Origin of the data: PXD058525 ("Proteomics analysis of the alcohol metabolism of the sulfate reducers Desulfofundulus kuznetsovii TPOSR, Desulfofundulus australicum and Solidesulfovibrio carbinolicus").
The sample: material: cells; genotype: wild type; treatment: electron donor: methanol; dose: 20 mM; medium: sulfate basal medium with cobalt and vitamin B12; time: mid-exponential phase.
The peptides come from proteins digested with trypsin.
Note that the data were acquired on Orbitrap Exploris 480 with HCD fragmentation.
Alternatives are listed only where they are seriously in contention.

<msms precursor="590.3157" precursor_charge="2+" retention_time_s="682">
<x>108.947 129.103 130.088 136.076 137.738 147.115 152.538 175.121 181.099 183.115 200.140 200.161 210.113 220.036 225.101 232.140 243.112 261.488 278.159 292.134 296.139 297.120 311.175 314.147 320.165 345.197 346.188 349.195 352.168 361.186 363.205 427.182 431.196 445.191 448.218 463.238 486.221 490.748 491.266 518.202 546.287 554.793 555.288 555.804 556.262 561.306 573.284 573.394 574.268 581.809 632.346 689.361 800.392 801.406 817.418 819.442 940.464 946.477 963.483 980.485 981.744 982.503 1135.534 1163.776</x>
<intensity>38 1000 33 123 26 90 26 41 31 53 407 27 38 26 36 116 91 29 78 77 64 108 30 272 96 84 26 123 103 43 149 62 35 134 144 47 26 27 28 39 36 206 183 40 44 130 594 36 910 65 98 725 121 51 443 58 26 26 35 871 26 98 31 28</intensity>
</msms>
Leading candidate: AKYQGALSEGR (confidence 99%)
Formula: C50H82N16O17; Share of listed intensity explained: 46%; Backbone bonds with an ion: 10 of 10; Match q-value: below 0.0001; Source protein: UDP-N-acetylmuramoyl-tripeptide--D-alanyl-D-alanine ligase (murF, A0A4V0YQL1); Measured neutral mass: 1178.617 Da; Order not fixed by the main ion series: none
Fragment annotation:
- immonium Y, 136.076
- y1, 175.121
- b2-NH3, 183.115
- b2, 200.140
- y2, 232.140
- internal-YQ, 292.134
- b3-H2O, 345.197
- y3, 361.186
- b3, 363.205
- y4-NH3, 431.196
- y4, 448.218
- y9(2+), 490.748
- b4, 491.266
- y10-NH3(2+), 546.287
- y10(2+), 554.793
- y5, 561.306
- parent-NH3(2+), 581.809
- y6, 632.346
- y7, 689.361
- y8-NH3, 800.392
- y8, 817.418
- b8, 819.442
- y9, 980.485